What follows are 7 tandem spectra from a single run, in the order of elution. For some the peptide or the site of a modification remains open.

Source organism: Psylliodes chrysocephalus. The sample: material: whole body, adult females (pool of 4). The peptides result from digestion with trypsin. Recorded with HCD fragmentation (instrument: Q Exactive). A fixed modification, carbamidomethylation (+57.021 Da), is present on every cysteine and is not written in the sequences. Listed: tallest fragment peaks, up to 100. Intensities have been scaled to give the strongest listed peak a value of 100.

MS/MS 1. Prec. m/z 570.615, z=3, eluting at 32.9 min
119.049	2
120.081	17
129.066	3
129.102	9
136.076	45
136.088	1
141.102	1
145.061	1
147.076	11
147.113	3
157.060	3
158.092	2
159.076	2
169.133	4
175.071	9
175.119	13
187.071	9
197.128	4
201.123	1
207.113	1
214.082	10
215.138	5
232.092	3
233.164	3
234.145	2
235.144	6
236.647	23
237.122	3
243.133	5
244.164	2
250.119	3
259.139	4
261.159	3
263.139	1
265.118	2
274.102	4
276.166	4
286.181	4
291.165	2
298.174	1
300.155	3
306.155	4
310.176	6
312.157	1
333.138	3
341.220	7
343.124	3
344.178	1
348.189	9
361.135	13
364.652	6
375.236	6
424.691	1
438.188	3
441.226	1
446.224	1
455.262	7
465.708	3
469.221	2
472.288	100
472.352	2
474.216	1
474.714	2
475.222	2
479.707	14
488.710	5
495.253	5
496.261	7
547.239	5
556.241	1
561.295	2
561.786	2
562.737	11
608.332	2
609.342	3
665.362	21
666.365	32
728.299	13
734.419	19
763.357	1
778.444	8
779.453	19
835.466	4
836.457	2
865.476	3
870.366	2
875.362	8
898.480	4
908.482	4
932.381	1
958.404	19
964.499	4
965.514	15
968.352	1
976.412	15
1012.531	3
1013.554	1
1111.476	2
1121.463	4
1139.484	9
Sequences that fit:
#1 PAHYSGDFTYVPVTR (prob. 0.99)
Chemical formula: C79H112N20O23
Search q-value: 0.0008
Taxon: Psylliodes chrysocephalus
Cleavage: one end was not made by the enzyme
Residues the ladder does not order: P1-H3, G6-D7
Matched peaks: [(120.081, "F immonium"), (136.076, "Y immonium"), (141.102, "a2"), (145.061, "int SG"), (158.092, "y1-NH3"), (169.133, "int VP-CO"), (175.119, "y1"), (197.128, "int VP"), (201.123, "int VT"), (235.144, "int YV-CO"), (236.647, "y4 2+"), (237.122, "int TY-CO"), (259.139, "y2-NH3"), (263.139, "int YV"), (265.118, "int TY"), (276.166, "y2"), (286.181, "y5 2+"), (298.174, "int PVT"), (306.155, "b3"), (364.652, "b7 2+"), (375.236, "y3"), (438.188, "b8 2+"), (441.226, "a4"), (455.262, "y4-NH3"), (469.221, "b4"), (472.288, "y4"), (479.707, "b9-H2O 2+"), (488.710, "b9 2+"), (556.241, "b5"), (728.299, "b7"), (734.419, "y6"), (835.466, "y7"), (875.362, "b8"), (958.404, "b9-H2O"), (965.514, "y8-NH3"), (976.412, "b9"), (1111.476, "a10"), (1121.463, "b10-H2O"), (1139.484, "b10")]

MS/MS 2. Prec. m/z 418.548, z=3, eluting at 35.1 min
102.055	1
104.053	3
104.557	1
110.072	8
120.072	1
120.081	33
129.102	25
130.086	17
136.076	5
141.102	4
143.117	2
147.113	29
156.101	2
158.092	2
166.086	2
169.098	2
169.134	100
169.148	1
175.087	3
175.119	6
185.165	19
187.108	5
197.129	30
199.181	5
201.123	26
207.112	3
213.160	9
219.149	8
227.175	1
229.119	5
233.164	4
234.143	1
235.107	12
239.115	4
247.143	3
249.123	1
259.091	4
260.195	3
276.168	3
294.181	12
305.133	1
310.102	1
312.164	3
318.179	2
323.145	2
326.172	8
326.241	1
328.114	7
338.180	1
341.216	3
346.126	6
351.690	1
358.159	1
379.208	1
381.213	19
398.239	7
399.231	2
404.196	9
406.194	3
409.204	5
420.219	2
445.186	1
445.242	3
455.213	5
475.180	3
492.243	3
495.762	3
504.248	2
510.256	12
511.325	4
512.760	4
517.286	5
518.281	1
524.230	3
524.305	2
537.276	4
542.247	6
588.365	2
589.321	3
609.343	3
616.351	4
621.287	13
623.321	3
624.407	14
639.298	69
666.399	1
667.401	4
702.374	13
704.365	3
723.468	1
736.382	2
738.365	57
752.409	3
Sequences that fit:
#1 DFTHVETYIK via the M+1 peak (prob. 0.70)
Matched peaks: [(102.055, "E immonium"), (110.072, "H immonium"), (120.081, "F immonium"), (129.102, "y1-H2O"), (130.086, "y1-NH3"), (136.076, "Y immonium"), (147.113, "y1"), (235.107, "a2"), (260.195, "y2"), (318.179, "y5-H2O 2+"), (445.242, "y7 2+"), (495.762, "y8 2+"), (524.305, "y4"), (752.409, "y6")]

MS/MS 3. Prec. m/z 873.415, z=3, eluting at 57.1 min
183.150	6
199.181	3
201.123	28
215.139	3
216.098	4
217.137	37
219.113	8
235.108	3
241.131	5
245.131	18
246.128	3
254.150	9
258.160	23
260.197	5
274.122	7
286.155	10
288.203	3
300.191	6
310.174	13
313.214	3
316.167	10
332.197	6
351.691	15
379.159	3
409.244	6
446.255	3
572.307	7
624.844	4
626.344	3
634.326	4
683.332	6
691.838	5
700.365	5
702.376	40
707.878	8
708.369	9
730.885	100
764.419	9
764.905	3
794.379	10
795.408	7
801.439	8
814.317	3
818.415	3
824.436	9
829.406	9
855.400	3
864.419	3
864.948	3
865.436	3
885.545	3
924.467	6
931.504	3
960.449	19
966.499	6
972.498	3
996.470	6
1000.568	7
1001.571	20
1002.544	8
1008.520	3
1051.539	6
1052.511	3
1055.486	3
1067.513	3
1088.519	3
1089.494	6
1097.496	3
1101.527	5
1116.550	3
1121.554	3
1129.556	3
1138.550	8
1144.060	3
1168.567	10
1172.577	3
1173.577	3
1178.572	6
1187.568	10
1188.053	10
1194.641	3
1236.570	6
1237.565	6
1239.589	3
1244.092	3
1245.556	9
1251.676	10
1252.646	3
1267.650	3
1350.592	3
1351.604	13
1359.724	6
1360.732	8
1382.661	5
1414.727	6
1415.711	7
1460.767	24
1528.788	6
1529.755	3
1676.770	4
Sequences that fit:
#1 MLAAGTHLGTTNVDFQ[+0.9840]MEQYVYK (prob. 0.99)
Chemical formula: C116H176N28O37S2
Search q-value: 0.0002
Taxon: Psylliodes chrysocephalus
Residues the ladder does not order: A4-L8, G9-N12, Y22-K23
Matched peaks: [(217.137, "a2"), (245.131, "b2"), (310.174, "y2"), (316.167, "b3"), (409.244, "y3"), (572.307, "y4"), (634.326, "b13 2+"), (683.332, "y5-NH3"), (691.838, "b14 2+"), (700.365, "y5"), (795.408, "b8"), (829.406, "y6"), (960.449, "y7"), (1089.494, "y8"), (1168.567, "b12"), (1178.572, "y21-H2O 2+"), (1187.568, "y21 2+"), (1236.570, "y9"), (1237.565, "y9 13C"), (1244.092, "y22 2+"), (1267.650, "b13"), (1351.604, "y10"), (1382.661, "b14"), (1529.755, "b15")]

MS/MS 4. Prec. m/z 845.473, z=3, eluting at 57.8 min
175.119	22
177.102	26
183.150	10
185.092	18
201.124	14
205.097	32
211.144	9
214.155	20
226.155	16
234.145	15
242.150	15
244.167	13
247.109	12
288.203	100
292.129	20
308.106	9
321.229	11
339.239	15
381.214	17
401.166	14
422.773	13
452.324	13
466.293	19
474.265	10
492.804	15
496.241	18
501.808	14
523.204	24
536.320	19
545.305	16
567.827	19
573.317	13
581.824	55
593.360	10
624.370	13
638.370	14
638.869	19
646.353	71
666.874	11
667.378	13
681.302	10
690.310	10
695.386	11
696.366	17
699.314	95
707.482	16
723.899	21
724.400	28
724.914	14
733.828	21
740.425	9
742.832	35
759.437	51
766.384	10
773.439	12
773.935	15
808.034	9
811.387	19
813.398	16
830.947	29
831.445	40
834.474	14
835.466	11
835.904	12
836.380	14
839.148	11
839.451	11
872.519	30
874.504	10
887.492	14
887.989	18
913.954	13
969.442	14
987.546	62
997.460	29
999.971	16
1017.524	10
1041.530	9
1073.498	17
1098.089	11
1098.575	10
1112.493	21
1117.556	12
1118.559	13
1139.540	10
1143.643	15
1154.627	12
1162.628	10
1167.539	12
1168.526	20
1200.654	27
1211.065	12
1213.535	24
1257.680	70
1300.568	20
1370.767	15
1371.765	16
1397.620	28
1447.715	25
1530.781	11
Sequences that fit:
#1 KPILAAIHSACIGGGVDLITAADIR via the M+2 peak (prob. 0.98)
Chemical formula: C111H190N32O33S
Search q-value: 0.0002
Taxon: Psylliodes chrysocephalus
Residues the ladder does not order: K1-P2, A5-I7, A22-D23
Matched peaks: [(175.119, "y1"), (183.150, "int PI-CO"), (211.144, "int PI"), (226.155, "b2"), (288.203, "y2"), (321.229, "b3-H2O"), (339.239, "b3"), (422.773, "b8 2+"), (452.324, "b4"), (466.293, "b9 2+"), (474.265, "y4"), (492.804, "b10-H2O 2+"), (501.808, "b10 2+"), (545.305, "y5"), (573.317, "b11-NH3 2+"), (581.824, "b11 2+"), (638.370, "b12 2+"), (638.869, "b12 2+ 13C"), (646.353, "y6"), (666.874, "b13 2+"), (667.378, "b13 2+ 13C"), (695.386, "b14 2+"), (707.482, "b7"), (723.899, "b15 2+"), (724.400, "b15 2+ 13C"), (759.437, "y7"), (773.439, "b16 2+"), (773.935, "b16 2+ 13C"), (830.947, "b17 2+"), (831.445, "b17 2+ 13C"), (872.519, "y8"), (887.492, "b18 2+"), (887.989, "b18 2+ 13C"), (987.546, "y9"), (1143.643, "y11"), (1162.628, "b11"), (1200.654, "y12"), (1257.680, "y13"), (1370.767, "y14"), (1371.765, "b14-H2O"), (1530.781, "y15")]

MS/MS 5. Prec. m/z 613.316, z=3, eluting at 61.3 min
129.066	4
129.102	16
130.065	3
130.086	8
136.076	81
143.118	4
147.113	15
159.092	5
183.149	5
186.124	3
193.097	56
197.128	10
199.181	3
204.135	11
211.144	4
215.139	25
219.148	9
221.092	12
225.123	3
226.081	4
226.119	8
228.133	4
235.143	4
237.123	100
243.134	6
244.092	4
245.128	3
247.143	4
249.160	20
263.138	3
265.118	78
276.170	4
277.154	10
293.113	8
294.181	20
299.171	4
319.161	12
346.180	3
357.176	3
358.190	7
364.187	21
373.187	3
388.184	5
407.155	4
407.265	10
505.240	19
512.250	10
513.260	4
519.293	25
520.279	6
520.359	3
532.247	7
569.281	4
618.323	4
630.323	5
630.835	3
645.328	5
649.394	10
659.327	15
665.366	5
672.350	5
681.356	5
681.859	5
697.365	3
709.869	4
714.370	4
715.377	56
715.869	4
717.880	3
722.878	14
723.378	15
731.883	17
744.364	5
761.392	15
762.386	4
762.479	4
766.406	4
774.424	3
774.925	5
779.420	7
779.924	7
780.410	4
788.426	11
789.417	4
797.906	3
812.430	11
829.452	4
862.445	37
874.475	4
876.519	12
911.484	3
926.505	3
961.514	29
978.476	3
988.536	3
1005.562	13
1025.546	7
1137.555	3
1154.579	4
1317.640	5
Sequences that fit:
#1 EIYLYENVFNEFKK via the M+2 peak (prob. 0.70)
#2 EIYLYENVFNEKFK via the M+2 peak (prob. 0.25)
Two adjacent residues could be the other way round.
Matched peaks, taking the likeliest candidate: [(129.102, "y1-H2O"), (130.086, "y1-NH3"), (136.076, "Y immonium"), (147.113, "y1"), (215.139, "a2"), (225.123, "b2-H2O"), (243.134, "b2"), (388.184, "b3-H2O"), (569.281, "y9-NH3 2+"), (659.327, "y10 2+"), (665.366, "y5"), (715.869, "y11 2+"), (812.430, "y6"), (1025.546, "y8"), (1137.555, "y9-NH3"), (1154.579, "y9"), (1317.640, "y10")]

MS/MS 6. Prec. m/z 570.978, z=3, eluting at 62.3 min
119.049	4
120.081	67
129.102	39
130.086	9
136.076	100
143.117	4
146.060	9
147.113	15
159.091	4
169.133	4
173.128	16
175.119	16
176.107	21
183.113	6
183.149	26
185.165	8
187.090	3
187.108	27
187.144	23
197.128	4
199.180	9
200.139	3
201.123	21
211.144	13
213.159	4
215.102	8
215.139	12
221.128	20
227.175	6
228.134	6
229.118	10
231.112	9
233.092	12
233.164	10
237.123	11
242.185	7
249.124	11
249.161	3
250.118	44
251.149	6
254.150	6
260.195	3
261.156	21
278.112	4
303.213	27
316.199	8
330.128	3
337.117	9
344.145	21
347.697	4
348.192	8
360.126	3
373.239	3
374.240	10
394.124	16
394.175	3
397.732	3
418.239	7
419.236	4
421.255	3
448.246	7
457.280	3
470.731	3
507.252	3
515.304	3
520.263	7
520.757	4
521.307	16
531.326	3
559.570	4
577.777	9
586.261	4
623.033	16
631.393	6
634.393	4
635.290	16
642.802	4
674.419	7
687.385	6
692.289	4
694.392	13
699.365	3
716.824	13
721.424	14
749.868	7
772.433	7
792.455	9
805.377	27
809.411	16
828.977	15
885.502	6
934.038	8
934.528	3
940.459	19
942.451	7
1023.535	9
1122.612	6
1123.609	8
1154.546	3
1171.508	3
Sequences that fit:
#1 IKMDTTDIASIFINK via the M+1 peak (prob. 0.99)
Chemical formula: C76H128N18O24S
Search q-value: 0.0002
Taxon: Psylliodes chrysocephalus
Residues the ladder does not order: I1-K2, M3-D7
Matched peaks: [(120.081, "F immonium"), (129.102, "y1-H2O"), (130.086, "y1-NH3"), (147.113, "y1"), (242.185, "b2"), (261.156, "y2"), (374.240, "y3"), (521.307, "y4"), (634.393, "y5"), (721.424, "y6"), (792.455, "y7"), (805.377, "b7")]

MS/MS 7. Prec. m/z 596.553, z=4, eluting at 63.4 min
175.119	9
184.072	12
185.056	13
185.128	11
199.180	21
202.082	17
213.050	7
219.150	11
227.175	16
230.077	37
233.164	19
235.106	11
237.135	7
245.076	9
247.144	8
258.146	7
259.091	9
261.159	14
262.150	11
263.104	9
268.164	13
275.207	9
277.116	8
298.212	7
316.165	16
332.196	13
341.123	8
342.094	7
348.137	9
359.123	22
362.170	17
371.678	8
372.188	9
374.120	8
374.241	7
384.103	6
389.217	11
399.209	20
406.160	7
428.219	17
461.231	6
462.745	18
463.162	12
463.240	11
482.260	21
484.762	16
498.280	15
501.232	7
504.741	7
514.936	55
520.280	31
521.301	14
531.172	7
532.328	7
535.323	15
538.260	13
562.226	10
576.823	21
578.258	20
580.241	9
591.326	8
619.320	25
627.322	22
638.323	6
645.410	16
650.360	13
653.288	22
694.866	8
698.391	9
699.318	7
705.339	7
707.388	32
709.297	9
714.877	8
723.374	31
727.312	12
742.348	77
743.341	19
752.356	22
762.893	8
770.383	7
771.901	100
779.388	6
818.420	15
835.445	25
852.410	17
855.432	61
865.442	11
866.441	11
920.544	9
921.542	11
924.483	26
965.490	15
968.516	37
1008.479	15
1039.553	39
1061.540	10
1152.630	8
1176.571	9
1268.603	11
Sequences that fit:
#1 VFDMSFIPGLVDHPEYPYKK via the M+1 peak (prob. 0.99)
Chemical formula: C114H164N24O30S
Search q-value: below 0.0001
Taxon: Psylliodes chrysocephalus
Residues the ladder does not order: V1-F2, M4-S5, P14-E15, P17-Y18
Matched peaks: [(219.150, "a2"), (247.144, "b2"), (268.164, "y4 2+"), (275.207, "y2"), (362.170, "b3"), (389.217, "int PYK"), (462.745, "y7 2+"), (482.260, "int PGLVD"), (514.936, "y13 3+"), (535.323, "y4"), (580.241, "b5"), (619.320, "int PGLVDH"), (638.323, "y10 2+"), (694.866, "y11 2+"), (698.391, "y5"), (699.318, "a6"), (709.297, "b6-H2O"), (723.374, "y12 2+"), (727.312, "b6"), (762.893, "y13-H2O 2+"), (771.901, "y13 2+"), (924.483, "y7"), (1061.540, "y8"), (1176.571, "y9")]